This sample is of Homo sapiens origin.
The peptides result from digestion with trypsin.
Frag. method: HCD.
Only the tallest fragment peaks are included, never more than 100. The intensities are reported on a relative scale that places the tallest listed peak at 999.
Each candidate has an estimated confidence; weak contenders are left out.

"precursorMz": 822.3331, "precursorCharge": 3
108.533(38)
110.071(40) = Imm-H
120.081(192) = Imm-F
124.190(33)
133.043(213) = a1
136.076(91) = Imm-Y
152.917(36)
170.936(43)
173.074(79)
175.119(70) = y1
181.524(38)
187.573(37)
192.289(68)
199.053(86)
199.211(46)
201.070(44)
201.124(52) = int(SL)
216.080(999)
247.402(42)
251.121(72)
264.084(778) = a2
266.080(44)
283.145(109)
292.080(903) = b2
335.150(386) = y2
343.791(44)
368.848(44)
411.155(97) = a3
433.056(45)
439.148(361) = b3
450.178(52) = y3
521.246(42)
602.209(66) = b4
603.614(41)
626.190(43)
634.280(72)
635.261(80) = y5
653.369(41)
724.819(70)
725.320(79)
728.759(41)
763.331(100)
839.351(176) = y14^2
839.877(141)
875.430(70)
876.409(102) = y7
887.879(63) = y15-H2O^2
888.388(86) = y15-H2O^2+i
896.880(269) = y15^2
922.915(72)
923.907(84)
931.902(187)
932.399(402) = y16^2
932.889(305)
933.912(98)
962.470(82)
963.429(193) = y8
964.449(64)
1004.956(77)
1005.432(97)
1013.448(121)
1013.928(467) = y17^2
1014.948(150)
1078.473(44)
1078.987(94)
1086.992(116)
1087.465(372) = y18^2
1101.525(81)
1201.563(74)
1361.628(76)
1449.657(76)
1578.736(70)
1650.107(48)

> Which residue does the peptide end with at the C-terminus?
R, that is, arginine.

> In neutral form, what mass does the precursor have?
First m/z − 1.00728, then × 3: 2463.977 Da.

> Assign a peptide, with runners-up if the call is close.
C(+57.02)MFYADTQSC(+57.02)THSLQGQN(+0.98)C(+57.02)R
Estimated confidence: very strong
Next best: none